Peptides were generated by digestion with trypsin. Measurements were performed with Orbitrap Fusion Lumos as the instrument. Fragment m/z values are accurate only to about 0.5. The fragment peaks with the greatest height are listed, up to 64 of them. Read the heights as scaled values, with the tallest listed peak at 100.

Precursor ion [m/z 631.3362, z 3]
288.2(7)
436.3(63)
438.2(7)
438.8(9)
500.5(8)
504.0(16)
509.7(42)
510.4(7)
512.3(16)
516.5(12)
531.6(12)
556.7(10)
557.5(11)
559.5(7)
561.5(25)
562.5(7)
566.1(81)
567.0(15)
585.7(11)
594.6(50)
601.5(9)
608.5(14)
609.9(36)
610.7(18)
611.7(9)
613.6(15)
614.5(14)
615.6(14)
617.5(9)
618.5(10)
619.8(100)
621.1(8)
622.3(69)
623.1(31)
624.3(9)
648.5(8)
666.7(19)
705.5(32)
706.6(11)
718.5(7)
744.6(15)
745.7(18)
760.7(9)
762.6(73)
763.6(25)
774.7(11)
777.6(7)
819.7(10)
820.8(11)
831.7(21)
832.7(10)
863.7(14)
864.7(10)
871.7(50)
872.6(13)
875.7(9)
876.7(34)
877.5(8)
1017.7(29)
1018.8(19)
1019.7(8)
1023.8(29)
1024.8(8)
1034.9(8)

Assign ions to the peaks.
y2 +IR at 288.2, y5 +GTD at 561.5, y6 +S at 648.5, y7 +G at 705.5, y8 +G at 762.6, y9 +I at 875.7, y9++ at 438.2, y10++ +W at 531.6, b6 at 718.5, b7 +I at 831.7, b8 +W at 1017.7, b8++ at 509.7, b9++ +I at 566.1, b10++ +G at 594.6, b11++ +G at 623.1, b12++ +S at 666.7, b14++ +GT at 745.7, b8-H2O++ at 500.5, y5 M+1 at 562.5, y7 M+1 at 706.6, y8 M+1 at 763.6, b7 M+1 at 832.7, b8 M+1 at 1018.8

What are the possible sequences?
1) QIIAEYIWIGGSGTDIR [99%]

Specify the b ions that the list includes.
b6, b7, b8, b9, b10, b11, b12 and b14.